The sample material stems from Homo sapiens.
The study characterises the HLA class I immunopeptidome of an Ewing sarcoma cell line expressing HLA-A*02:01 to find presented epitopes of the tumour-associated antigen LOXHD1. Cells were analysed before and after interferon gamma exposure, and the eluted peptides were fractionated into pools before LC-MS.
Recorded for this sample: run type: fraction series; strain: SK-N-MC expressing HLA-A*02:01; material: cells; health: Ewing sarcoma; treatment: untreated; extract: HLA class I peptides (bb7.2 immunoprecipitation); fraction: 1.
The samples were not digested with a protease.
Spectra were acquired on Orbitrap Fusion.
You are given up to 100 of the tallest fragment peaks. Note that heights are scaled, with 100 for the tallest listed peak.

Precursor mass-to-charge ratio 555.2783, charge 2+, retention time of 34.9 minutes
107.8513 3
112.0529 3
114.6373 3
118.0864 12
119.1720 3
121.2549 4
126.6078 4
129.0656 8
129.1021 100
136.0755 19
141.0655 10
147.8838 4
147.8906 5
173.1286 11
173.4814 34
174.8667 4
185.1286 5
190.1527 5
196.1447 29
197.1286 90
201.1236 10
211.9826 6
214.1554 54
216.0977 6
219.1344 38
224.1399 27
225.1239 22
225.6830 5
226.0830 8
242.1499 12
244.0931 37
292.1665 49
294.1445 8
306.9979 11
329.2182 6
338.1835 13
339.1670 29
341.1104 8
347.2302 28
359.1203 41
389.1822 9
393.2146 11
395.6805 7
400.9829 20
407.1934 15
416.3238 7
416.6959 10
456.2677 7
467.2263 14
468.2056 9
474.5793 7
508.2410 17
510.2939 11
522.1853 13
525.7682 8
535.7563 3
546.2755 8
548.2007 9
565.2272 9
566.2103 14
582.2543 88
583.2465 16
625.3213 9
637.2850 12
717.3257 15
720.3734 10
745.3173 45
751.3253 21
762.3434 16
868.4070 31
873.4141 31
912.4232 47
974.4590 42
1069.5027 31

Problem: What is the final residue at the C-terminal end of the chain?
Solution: Valine, i.e. V.

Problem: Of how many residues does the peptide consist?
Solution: 9 residues.

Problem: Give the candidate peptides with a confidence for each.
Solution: QLNEDYKTV
P(correct): 99%

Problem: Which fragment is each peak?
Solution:
b5-H2O	582.2543
a2	214.1554
internal-YK	292.1665
b6-H2O	745.3173
b8-H2O	974.4590
internal-NED	359.1203
y2	219.1344
internal-NE	244.0931
b7-H2O	873.4141
y7	868.4070
b3-NH3	339.1670
y3	347.2302
b2-H2O	224.1399
b2-NH3	225.1239
Y immonium	136.0755
internal-DYKT	508.2410
internal-DYK	407.1934
b4-H2O	467.2263
internal-NEDY	522.1853
b3-H2O	338.1835
b2	242.1499
y1	118.0864
internal-YKT	393.2146
y4	510.2939
y2-H2O	201.1236
b4-NH3	468.2056
y5	625.3213
internal-NED-H2O	341.1104
internal-NE-H2O	226.0830
p-H2O++	546.2755
internal-NE-CO	216.0977
y3-H2O	329.2182

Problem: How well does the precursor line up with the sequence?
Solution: Expected m/z 555.2773; deviation +1.8 ppm.

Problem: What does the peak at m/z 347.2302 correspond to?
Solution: m/z 347.2302 is due to y3, that is, the last 3 residues (KTV), charge 1+.

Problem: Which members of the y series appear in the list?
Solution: y1, y2, y3, y4, y5 and y7.